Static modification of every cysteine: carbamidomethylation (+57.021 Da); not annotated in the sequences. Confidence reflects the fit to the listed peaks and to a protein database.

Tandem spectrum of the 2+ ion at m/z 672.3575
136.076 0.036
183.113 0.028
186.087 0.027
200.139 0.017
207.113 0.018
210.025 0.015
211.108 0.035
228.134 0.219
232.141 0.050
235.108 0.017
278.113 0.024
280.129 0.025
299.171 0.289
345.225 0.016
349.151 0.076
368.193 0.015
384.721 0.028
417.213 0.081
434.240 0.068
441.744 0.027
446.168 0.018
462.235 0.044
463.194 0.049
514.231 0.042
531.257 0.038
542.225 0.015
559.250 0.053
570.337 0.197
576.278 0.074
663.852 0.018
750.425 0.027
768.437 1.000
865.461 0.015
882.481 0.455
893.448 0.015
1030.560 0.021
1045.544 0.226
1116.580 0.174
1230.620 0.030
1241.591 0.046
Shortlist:
1) INAYNPTPQLGR [0.99]
Molecular formula: C59H94N18O18; Monoisotopic mass: 1342.6993 Da; Intensity explained: 90%; Backbone bonds with an ion: 8 of 11; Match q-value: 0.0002; Protein's organism: Dehalococcoides mccartyi; Residues whose order the peaks leave open: P6-T7, P8-Q9, G11-R12
Annotated peaks:
136.076 0.036 (imm. Y)
183.113 0.028 (n/a)
186.087 0.027 (internal NA)
200.139 0.017 (a2)
207.113 0.018 (internal AY-CO)
210.025 0.015 (n/a)
211.108 0.035 (b2-NH3)
228.134 0.219 (b2)
232.141 0.050 (y2)
235.108 0.017 (internal AY)
278.113 0.024 (internal YN)
280.129 0.025 (n/a)
299.171 0.289 (b3)
345.225 0.016 (y3)
349.151 0.076 (internal NAY)
368.193 0.015 (n/a)
384.721 0.028 (y7++)
417.213 0.081 (n/a)
434.240 0.068 (a4)
441.744 0.027 (y8++)
446.168 0.018 (n/a)
462.235 0.044 (b4)
463.194 0.049 (internal NAYN)
514.231 0.042 (n/a)
531.257 0.038 (n/a)
542.225 0.015 (n/a)
559.250 0.053 (b5-NH3)
570.337 0.197 (y5)
576.278 0.074 (b5)
663.852 0.018 (n/a)
750.425 0.027 (y7-H2O)
768.437 1.000 (y7)
865.461 0.015 (y8-NH3)
882.481 0.455 (y8)
893.448 0.015 (n/a)
1030.560 0.021 (n/a)
1045.544 0.226 (y9)
1116.580 0.174 (y10)
1230.620 0.030 (y11)
1241.591 0.046 (n/a)

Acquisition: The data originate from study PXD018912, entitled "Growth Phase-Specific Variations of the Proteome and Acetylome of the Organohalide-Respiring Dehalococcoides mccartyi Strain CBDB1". The sample was sourced from Dehalococcoides mccartyi CBDB1. Sample conditions: strain: CBDB1; material: cells; medium: carbonate-buffered synthetic medium with acetate, hydrogen and 1,2,3-trichlorobenzene. Enzyme: trypsin.